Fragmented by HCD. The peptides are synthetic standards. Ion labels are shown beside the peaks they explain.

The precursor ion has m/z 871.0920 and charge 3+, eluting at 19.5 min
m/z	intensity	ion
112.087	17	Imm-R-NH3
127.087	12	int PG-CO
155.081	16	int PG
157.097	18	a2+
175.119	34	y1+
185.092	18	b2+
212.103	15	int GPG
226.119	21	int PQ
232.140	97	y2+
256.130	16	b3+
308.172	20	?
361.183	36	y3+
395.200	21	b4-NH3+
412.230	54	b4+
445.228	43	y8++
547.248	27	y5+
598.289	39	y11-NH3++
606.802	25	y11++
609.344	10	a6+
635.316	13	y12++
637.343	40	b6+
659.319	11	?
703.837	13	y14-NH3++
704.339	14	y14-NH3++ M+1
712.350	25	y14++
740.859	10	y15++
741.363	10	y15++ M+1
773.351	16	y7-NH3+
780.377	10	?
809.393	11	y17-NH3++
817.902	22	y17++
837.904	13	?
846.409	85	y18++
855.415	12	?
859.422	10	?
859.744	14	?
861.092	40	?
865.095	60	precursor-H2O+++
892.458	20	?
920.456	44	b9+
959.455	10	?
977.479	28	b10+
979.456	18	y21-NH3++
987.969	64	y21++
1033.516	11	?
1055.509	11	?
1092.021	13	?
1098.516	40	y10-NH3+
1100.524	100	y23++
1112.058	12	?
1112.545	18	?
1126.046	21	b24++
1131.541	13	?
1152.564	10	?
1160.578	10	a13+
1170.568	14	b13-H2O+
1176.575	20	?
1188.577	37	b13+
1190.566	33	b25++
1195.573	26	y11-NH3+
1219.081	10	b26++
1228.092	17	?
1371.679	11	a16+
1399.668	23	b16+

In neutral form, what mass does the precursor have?
From (m/z − 1.00728) × 3 we get 2610.254 Da.

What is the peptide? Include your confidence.
SPARPQPGEGPGGPGGPPEVSRGEEGR (99%)

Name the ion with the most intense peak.
That's y23++ at m/z 1100.524, in other words the last 23 residues (PQPGEGPGGPGGPPEVSRGEEGR), charge 2+.

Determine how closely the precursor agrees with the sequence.
The error is +0.3 ppm relative to the theoretical m/z of 871.0918.

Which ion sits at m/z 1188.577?
The signal at m/z 1188.577 is annotated b13+: the first 13 residues (SPARPQPGEGPGG), charge 1+.